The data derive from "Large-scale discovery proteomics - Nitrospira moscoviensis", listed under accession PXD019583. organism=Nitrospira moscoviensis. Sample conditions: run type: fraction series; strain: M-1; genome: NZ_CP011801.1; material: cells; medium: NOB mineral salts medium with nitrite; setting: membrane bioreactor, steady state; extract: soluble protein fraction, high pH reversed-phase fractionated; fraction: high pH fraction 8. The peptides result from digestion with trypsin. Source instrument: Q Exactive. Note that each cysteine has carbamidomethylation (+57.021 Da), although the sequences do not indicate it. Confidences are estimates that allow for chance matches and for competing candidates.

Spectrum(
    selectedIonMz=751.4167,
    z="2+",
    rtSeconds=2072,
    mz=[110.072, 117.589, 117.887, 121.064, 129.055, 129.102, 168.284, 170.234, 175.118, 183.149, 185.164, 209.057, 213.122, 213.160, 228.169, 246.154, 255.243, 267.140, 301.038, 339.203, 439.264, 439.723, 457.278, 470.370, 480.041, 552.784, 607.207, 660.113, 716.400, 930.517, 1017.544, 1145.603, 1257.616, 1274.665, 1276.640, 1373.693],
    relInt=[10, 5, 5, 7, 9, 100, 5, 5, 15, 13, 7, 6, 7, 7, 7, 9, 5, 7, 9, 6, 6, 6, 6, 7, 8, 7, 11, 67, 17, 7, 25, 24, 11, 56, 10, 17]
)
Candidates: {"KVEGASTITQQLAR": "highly likely"}
PTMs: none
Molecular formula: C63H112N20O22
Calculated monoisotopic mass: 1500.8260 Da
Precursor mass error: -4.8 ppm
Explained intensity: 21%
Backbone bonds with an ion: 4 of 13
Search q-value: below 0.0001
From protein: Penicillin-binding protein 1A (mrcA, A0A0K2GID9)
Position in protein: 132-145
Measured neutral mass: 1500.819 Da
Residues the ladder does not order: K1-V2, E3-I8, T9-L12
Annotated peaks: 1274.665 is y12, 716.400 is y6, 175.118 is y1, 246.154 is y2, 228.169 is b2, 339.203 is b3-H2O